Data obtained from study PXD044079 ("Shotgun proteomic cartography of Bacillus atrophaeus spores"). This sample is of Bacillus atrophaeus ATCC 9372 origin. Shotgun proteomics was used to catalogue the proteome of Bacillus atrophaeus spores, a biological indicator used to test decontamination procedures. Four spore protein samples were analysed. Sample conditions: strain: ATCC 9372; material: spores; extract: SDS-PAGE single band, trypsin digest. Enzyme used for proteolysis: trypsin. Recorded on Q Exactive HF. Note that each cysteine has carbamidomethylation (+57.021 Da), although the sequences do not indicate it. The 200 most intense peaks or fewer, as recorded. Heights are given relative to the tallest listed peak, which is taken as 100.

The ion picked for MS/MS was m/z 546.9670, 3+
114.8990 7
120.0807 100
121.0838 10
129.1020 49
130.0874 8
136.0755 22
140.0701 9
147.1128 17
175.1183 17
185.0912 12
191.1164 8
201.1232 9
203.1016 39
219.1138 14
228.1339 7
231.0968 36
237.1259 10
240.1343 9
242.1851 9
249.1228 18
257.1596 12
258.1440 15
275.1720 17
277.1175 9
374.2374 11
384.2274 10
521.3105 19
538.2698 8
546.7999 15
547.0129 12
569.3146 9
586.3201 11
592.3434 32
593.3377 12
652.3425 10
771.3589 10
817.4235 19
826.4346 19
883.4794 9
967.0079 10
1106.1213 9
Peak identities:
* 147.11 = y1+
* 275.17 = y2+
* 374.24 = y3+
* 521.31 = y4+
* 592.34 = y5+
* 826.43 = y7+
* 231.10 = b2+
* 586.32 = b5+
* 129.10 = y1-H2O+
* 130.09 = y1-NH3+
* 257.16 = y2-H2O+
* 258.14 = y2-NH3+
* 203.10 = a2+
* 191.12 = int FA-CO
* 219.11 = int FA
* 228.13 = int NL
* 242.19 = int LK
* 120.08 = immonium F
* 121.08 = immonium F isotope
Likeliest peptide: TELKNLNSFAFVQK (prob. 99%)
PTMs: none
Precursor mass error: +0.9 ppm
Bonds covered: 8 of 13
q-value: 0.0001
Protein: Aspartyl/glutamyl-tRNA(Asn/Gln) amidotransferase subunit B (gatB, A0ABM5LTF7)
Taxon: Bacillus atrophaeus